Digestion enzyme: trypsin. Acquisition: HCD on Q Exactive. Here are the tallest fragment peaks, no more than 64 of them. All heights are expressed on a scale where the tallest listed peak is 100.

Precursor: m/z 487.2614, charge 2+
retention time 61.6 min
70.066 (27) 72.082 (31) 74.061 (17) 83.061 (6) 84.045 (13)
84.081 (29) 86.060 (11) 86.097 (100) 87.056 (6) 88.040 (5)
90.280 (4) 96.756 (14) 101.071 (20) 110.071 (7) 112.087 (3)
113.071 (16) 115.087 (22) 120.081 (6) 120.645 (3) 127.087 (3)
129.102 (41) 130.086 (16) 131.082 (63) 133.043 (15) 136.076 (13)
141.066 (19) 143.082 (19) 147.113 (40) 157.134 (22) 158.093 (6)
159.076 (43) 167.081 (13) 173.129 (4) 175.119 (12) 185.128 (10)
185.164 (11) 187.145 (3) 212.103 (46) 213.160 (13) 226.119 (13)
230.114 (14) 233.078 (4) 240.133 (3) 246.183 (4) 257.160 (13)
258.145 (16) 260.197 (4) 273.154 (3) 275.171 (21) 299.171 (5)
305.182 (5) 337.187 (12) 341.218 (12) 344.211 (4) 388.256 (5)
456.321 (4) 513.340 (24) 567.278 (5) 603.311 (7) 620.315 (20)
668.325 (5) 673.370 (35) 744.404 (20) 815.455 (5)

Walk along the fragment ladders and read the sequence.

For precursor m/z 487.2614 and charge 2+: neutral mass 972.508 Da.

y series, C-terminal residue first, counted from water plus a proton (19.018):
y1 147.113: +128.095 = K
y2 246.183: +99.070 = V
y4 456.321: +210.138 = perhaps L/I + P (order unknown)
y5 513.340: +57.019 = G
y6 673.370: +160.030 = C(+57.02)
y7 744.404: +71.034 = A
y8 815.455: +71.051 = A
What remains between the final y ion and the whole peptide (MH+)? 158.06 = perhaps A + S, or G + T (order unknown)

The b series is read from the N-terminus and starts from a proton (1.007):
b2 159.076: +158.069 = perhaps A + S, or G + T (order unknown)
b3 230.114: +71.038 = A

Putting the steps together: <158.069>AAC(+57.02)G<210.138>VK. This is not a full sequence.

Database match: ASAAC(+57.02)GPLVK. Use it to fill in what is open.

- AS: calculated 158.069, observed 158.069
- PL: calculated 210.137, observed 210.138
Calculated mass 972.506 Da; observed 972.508 Da.

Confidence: almost certain, 99%
Fragment annotation: 70.066 -> imm P; 72.082 -> imm V; 84.081 -> imm K-NH3; 86.097 -> imm L/I; 115.087 -> int(AA-CO); 129.102 -> y1-H2O; 130.086 -> y1-NH3; 131.082 -> a2; 133.043 -> imm C(cam); 141.066 -> b2-H2O; 143.082 -> int(AA); 147.113 -> y1; 159.076 -> b2; 185.164 -> int(LV-CO); 212.103 -> b3-H2O; 213.160 -> int(LV); 230.114 -> b3; 246.183 -> y2; 337.187 -> y6 2+; 456.321 -> y4; 513.340 -> y5; 673.370 -> y6; 744.404 -> y7; 815.455 -> y8